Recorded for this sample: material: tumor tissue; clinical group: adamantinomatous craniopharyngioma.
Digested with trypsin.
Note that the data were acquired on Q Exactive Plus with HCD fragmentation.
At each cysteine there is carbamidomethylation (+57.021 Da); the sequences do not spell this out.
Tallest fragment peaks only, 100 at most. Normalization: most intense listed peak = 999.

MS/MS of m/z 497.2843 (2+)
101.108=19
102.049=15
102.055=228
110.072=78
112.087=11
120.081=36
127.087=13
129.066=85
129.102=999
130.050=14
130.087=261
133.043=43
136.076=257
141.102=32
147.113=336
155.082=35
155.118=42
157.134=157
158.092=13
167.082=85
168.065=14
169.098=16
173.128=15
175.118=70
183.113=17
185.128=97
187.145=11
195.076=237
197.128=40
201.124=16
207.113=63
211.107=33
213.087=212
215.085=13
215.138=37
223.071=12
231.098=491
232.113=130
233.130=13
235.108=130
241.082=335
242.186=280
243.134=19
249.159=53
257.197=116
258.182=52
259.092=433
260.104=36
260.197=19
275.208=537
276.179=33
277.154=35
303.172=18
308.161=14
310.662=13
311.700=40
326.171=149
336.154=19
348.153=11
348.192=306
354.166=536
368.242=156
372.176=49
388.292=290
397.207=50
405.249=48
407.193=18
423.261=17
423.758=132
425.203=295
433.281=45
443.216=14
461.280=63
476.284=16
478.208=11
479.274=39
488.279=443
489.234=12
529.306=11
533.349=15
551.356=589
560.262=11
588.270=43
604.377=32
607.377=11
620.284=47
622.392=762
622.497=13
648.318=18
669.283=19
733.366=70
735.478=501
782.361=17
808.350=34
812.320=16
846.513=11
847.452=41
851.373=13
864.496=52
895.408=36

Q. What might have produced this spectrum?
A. EELAYLKK
Match confidence: 99%

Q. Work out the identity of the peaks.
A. 147.11 (y1), 275.21 (y2), 388.29 (y3), 551.36 (y4), 276.18 (y4(2+)), 622.39 (y5), 311.70 (y5(2+)), 735.48 (y6), 368.24 (y6(2+)), 259.09 (b2), 372.18 (b3), 443.22 (b4), 847.45 (b7), 129.10 (y1-18), 130.09 (y1-17), 257.20 (y2-18), 258.18 (y2-17), 533.35 (y4-18), 846.51 (y7-18), 423.76 (y7-18(2+)), 241.08 (b2-18), 354.17 (b3-18), 425.20 (b4-18), 588.27 (b5-18), 102.06 (a1), 231.10 (a2), 488.28 (precursor-18(2+)), 157.13 (int. LA-28), 185.13 (int. LA), 207.11 (int. AY-28), 215.14 (int. EL-28), 235.11 (int. AY), 242.19 (int. LK), 243.13 (int. EL), 249.16 (int. YL-28), 277.15 (int. YL), 348.19 (int. LAY), 405.25 (int. YLK), 476.28 (int. AYLK), 101.11 (imm K), 136.08 (imm Y)

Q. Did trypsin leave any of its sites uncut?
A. The number of missed sites is 1: after K7.

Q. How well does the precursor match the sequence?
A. By calculation the m/z is 497.2844, which means an error of -0.2 ppm.

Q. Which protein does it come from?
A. Keratin, type I cytoskeletal 14 (KRT14, P02533), residues 244 to 251 (shared; other genes: 5).

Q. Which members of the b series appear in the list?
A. b2, b3, b4 and b7.